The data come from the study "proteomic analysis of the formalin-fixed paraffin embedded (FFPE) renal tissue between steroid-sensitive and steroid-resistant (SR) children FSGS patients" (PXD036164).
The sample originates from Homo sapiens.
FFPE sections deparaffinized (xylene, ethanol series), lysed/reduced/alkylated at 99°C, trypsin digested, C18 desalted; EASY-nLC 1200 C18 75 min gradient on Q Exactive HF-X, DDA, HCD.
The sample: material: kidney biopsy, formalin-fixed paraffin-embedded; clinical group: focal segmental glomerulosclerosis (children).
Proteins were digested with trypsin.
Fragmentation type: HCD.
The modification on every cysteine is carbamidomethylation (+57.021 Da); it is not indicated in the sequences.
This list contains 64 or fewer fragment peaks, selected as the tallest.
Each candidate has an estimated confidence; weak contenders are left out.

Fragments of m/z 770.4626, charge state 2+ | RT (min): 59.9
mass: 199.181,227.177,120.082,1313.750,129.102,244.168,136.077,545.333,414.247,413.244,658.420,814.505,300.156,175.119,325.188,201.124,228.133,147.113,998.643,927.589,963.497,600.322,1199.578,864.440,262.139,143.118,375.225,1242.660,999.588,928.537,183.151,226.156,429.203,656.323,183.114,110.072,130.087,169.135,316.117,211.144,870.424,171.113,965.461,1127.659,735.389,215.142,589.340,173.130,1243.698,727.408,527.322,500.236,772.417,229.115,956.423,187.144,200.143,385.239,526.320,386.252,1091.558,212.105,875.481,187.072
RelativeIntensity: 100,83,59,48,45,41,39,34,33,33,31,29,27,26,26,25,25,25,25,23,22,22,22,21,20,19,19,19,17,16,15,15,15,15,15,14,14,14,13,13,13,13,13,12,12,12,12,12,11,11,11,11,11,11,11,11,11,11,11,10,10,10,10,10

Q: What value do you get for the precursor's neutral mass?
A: 1538.911 Da [(m/z − 1.00728) × 2].

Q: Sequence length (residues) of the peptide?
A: 14 amino acid residues.

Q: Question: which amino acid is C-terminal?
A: K (lysine).

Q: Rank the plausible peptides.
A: ILADEALK[Formyl]LGILDK (90%)

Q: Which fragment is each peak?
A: 129.102 [y1-H2O], 130.087 [y1-NH3], 147.113 [y1], 199.181 [a2], 227.177 [b2], 262.139 [y2], 300.156 [internal LAD], 316.117 [internal ADE], 375.225 [y3], 413.244 [b4], 429.203 [internal LADE], 527.322 [y5-H2O], 545.333 [y5], 658.420 [y6], 814.505 [y7], 927.589 [y8], 998.643 [y9], 1127.659 [y10], 1313.750 [y12]

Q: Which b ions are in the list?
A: b2 and b4.

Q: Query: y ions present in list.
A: y1, y2, y3, y5, y6, y7, y8, y9, y10 and y12.

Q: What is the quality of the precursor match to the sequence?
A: Theory gives m/z 770.4533; the error is then +12.1 ppm.